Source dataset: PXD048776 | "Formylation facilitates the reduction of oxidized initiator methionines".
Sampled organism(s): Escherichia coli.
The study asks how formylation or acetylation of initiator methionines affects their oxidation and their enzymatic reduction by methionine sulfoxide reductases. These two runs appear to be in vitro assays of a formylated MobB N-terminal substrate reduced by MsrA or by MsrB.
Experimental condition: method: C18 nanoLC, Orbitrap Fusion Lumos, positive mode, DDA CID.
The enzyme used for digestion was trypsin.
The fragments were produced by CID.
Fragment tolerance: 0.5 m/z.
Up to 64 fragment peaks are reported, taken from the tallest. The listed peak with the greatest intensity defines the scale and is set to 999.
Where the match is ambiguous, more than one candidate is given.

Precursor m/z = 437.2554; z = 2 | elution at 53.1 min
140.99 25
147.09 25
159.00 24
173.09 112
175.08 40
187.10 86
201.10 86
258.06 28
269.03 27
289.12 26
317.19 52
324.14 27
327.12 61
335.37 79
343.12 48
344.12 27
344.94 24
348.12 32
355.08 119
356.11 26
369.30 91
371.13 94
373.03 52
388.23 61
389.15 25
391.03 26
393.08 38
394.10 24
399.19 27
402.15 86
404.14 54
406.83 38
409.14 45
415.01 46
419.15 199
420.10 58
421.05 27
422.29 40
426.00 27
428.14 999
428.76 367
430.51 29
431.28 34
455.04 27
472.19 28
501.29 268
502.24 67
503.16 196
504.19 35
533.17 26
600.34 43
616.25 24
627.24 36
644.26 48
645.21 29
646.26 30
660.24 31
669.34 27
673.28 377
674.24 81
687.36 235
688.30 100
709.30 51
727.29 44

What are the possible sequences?
ADSVLAGLK
How sure: 99%
Also possible: none in contention

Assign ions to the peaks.
- y1, 147.09
- y3, 317.19
- y4, 388.23
- y5, 501.29
- y6, 600.34
- y7, 687.36
- b2, 187.10
- b8, 727.29
- y4-NH3, 371.13
- b4-H2O, 355.08
- b8-H2O, 709.30
- a2, 159.00
- precursor-H2O++, 428.14
- b4-H2O iso1, 356.11
- y5 iso1, 502.24
- y7 iso1, 688.30

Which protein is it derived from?
2-C-methyl-D-erythritol 4-phosphate cytidylyltransferase (ispD, Q8X7Y4), residues 86 to 94.

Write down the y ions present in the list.
y1, y3, y4, y5, y6 and y7.